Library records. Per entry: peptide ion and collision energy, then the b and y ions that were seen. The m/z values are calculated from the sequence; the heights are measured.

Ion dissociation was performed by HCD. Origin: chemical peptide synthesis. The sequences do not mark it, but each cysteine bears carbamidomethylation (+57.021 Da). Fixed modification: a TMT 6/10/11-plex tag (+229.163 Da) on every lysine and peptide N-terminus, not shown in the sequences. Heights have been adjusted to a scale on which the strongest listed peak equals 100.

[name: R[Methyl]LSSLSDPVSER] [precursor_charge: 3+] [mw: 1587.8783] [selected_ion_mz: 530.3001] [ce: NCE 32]
> 175.119,9 y1
> 200.647,1 b1(2+)
> 294.161,8 y5(2+)
> 344.221,3 b4(2+)
> 391.194,3 y3
> 400.763,2 b5(2+)
> 444.279,3 b6(2+)
> 490.262,3 y4
> 501.793,100 b7(2+)
> 550.319,6 b8(2+)
> 587.315,49 y5
> 599.853,5 b9(2+)
> 643.369,2 b10(2+)
> 702.342,2 y6
> 707.891,3 b11(2+)
> 789.374,4 y7
> 1002.578,2 b7
END

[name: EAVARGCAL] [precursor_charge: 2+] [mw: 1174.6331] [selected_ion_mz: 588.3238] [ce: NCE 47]
> 132.102,20 y1
> 203.139,13 y2
> 359.213,55 b1
> 363.170,4 y3
> 378.732,10 b5(2+)
> 407.243,4 b6(2+)
> 420.191,1 y4
> 430.250,98 b2
> 487.258,3 b7(2+)
> 529.318,100 b3
> 576.292,5 y5
> 600.355,47 b4
> 647.329,7 y6
> 746.398,5 y7
> 813.478,3 b6
> 817.435,18 y8
END

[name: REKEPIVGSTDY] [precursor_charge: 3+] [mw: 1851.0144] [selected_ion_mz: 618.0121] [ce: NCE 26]
> 182.081,26 y1
> 297.108,20 y2
> 398.156,3 y3
> 501.311,34 b4(2+)
> 606.379,29 b6(2+)
> 641.278,6 y6
> 655.913,23 b7(2+)
> 684.424,14 b8(2+)
> 727.940,26 b9(2+)
> 778.464,29 b10(2+)
> 835.978,100 b11(2+)
> 851.415,9 y8
END

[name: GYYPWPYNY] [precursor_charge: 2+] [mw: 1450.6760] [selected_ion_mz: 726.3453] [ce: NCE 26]
> 182.081,2 y1
> 296.124,13 y2
> 450.255,4 b2
> 459.187,1 y3
> 556.240,30 y4
> 613.318,31 b3
> 710.371,6 b4
> 742.320,1 y5
> 839.372,3 y6
> 896.450,100 b5
> 1156.567,15 b7
END

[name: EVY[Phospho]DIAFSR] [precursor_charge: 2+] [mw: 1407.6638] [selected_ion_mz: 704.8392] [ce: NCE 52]
> 175.119,100 y1
> 262.151,26 y2
> 359.213,99 b1
> 409.219,10 y3
> 458.281,54 b2
> 480.257,15 y4
> 593.341,36 y5
> 701.311,17 b3
> 708.367,4 y6
> 816.338,74 b4
> 929.422,4 b5
END

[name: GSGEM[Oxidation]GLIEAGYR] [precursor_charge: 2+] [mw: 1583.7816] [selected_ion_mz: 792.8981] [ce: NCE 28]
> 175.119,50 y1
> 466.241,100 y4
> 560.288,50 b4
> 1119.555,25 b9
END

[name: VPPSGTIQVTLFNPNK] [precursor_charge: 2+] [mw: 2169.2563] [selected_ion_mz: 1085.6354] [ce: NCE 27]
> 329.239,30 b1
> 376.276,3 y1
> 426.291,1 b2
> 587.371,10 y3
> 701.414,5 y4
> 848.483,2 y5
> 881.529,1 b7
> 921.520,100 y15(2+)
> 1009.588,1 b8
> 1062.615,4 y7
> 1108.656,2 b9
> 1161.683,1 y8
> 1289.741,2 y9
> 1469.857,1 b12
> 1583.899,1 b13
> 1842.032,4 y15
END